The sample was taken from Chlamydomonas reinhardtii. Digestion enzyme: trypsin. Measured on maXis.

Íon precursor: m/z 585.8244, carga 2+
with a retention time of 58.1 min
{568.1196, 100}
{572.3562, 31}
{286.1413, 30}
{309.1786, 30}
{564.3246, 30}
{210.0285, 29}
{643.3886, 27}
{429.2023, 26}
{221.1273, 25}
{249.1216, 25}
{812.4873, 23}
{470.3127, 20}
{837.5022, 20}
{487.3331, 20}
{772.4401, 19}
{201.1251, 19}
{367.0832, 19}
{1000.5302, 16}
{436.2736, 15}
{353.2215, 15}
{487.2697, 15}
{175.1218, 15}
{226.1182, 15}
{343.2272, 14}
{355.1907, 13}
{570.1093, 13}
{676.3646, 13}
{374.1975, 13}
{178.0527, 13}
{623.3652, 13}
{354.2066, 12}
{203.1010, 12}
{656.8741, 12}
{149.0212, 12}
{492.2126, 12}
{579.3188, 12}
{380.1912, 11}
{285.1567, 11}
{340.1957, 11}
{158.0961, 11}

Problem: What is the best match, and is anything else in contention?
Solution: VADLEAALAAAR (99%)

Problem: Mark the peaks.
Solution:
| m/z | ion |
|---|---|
| 175.12 | y1 |
| 572.36 | y6 |
| 643.39 | y7 |
| 772.44 | y8 |
| 1000.53 | y10 |
| 286.14 | b3 |
| 158.10 | y1-NH3 |

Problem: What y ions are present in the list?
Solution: y1, y6, y7, y8 and y10.

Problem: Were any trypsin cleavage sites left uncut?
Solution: It has none.

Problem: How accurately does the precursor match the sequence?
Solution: Theory gives m/z 585.8275; the error is then -5.3 ppm.